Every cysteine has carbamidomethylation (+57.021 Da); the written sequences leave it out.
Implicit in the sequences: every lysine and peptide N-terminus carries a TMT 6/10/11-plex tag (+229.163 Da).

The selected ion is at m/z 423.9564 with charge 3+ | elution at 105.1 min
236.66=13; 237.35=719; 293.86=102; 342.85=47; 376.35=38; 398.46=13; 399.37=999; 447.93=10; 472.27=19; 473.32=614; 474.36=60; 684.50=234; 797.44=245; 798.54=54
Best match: VELLLPK
Reliability: 0.40
Other contenders: IIDLLPK 0.40; none of these 0.20
Identified fragments, taking the likeliest candidate: 237.35 = y2^2, 293.86 = y3^2, 342.85 = b4^2, 376.35 = y1, 399.37 = b5^2, 473.32 = y2, 474.36 = y2+i, 684.50 = b4, 797.44 = b5, 798.54 = b5+i

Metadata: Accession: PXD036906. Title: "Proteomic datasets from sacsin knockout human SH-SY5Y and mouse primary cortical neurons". Species: Mus musculus. The digest was prepared with trypsin. MS/MS fragmentation: CID. Expect fragment mass errors of up to 0.5 m/z.